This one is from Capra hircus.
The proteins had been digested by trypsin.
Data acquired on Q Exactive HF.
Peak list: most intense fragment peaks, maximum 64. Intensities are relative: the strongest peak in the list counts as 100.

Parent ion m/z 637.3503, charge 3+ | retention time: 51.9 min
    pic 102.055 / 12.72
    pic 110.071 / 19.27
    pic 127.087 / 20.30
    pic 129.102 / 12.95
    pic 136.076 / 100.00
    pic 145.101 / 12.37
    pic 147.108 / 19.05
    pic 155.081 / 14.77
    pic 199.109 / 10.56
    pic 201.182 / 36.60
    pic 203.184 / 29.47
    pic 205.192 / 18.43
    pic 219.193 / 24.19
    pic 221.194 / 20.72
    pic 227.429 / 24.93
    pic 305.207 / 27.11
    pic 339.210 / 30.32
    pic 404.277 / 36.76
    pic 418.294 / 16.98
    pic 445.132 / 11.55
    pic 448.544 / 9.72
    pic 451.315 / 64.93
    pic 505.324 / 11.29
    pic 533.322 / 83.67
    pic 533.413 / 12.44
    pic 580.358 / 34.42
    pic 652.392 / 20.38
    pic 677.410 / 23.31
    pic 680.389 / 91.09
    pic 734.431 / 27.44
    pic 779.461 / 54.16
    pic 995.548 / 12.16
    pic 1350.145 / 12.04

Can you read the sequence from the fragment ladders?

With a charge of 3+, the precursor at m/z 637.3503 amounts to 1909.029 Da as a neutral molecule.

We read the y series from the C-terminus, starting from water plus a proton (19.018):
y1 451.315: +432.297 = K(+304.21)
y2 580.358: +129.043 = E
y3 677.410: +97.052 = P
y4 734.431: +57.021 = G
The whole peptide (MH+) lies 1175.61 above the last y ion, matching a gap that this step does not resolve

b series, N-terminal residue first, counted from a proton (1.007):
b1 404.277: +403.270 = V with the terminal +304.21
b2 533.322: +129.045 = E
b3 680.389: +147.067 = F
b4 779.461: +99.072 = V

Across the two ladders, b 779.461 to the complement of y 734.431: 397.15 = a gap that this step does not resolve

Sequence with mass gaps: (itraq8)-VEFV[397.15 Da]GPEK(itraq8).

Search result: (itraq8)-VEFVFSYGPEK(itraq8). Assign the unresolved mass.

397.15: FSY, 397.164 by calculation
The whole peptide comes to 1909.045 Da, against 1909.029 measured.

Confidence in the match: very strong, 99%
Fragment assignments: 102.055: immonium E, 127.087: internal GP-CO, 136.076: immonium Y, 155.081: internal GP, 339.210: y3++, 404.277: b1, 451.315: y1, 505.324: a2, 533.322: b2, 580.358: y2, 652.392: a3, 677.410: y3, 680.389: b3, 734.431: y4, 779.461: b4, 995.548: b6-H2O